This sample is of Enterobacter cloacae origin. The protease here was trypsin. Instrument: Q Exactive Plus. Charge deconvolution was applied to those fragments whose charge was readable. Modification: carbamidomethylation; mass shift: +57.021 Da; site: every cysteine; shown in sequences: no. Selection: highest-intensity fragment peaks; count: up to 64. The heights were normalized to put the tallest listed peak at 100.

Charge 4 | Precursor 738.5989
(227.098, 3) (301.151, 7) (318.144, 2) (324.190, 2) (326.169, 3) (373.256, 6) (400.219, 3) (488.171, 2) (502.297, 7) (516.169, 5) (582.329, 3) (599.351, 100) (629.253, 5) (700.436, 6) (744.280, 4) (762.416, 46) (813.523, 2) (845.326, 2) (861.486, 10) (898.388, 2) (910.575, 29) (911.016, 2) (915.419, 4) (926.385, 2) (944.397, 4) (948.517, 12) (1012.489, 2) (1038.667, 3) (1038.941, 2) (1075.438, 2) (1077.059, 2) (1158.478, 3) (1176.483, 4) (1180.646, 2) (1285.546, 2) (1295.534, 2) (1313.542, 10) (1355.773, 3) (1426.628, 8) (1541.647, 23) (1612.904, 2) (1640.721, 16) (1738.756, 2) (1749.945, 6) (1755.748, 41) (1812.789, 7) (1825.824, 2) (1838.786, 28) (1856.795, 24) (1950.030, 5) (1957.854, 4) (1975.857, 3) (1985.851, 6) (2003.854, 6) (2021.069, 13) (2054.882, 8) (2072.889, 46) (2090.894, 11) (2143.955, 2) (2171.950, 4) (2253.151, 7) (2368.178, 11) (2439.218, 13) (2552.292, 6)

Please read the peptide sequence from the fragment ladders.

Neutral mass 2950.366 Da (precursor m/z 738.5989, 4+).

y series from the C-terminal end, starting value H2O + H+ (19.018):
y 373.256: +354.238 = a gap of unknown composition
y 502.297: +129.041 = E
y 599.351: +97.054 = P
y 762.416: +163.065 = Y
y 861.486: +99.070 = V
y 948.517: +87.031 = S
From: last y ion; to: whole peptide (MH+); difference: 2002.86 = a gap of unknown composition

b series read N-terminus first; origin at a proton (1.007):
b 516.169: +515.162 = a gap of unknown composition
b 629.253: +113.084 = L/I
b 744.280: +115.027 = D
b 845.326: +101.046 = T
b 944.397: +99.071 = V
b 1075.438: +131.041 = M
b 1176.483: +101.045 = T
b 1313.542: +137.059 = H
b 1426.628: +113.086 = L/I
b 1541.647: +115.019 = D
b 1640.721: +99.074 = V
b 1755.748: +115.027 = D
b 1856.795: +101.047 = T
b 2003.854: +147.059 = F
b 2090.894: +87.040 = S

That gives [515.162 Da]LDTVMTHLDVDTFSVYPE[354.238 Da]; these steps do not settle the rest. L is written for L/I.

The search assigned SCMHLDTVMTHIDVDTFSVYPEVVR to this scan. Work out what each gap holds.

Gap 515.162 -> SC(cam)MH (515.162)
Gap 354.238 -> VVR (354.238)
Calculated mass 2950.366 Da; observed 2950.366 Da.

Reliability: secure, 99%
Peak assignments:
373.256 y3
502.297 y4
599.351 y5
762.416 y6
861.486 y7
948.517 y8
516.169 b4
629.253 b5
744.280 b6
845.326 b7
944.397 b8
1075.438 b9
1176.483 b10
1313.542 b11
1426.628 b12
1541.647 b13
1640.721 b14
1755.748 b15
1856.795 b16
2003.854 b17
2090.894 b18
582.329 y5-NH3
926.385 b8-H2O
1158.478 b10-H2O
1295.534 b11-H2O
1838.786 b16-H2O
1985.851 b17-H2O
2072.889 b18-H2O
2171.950 b19-H2O
488.171 a4
1285.546 a11
1975.857 a17
326.169 int PEV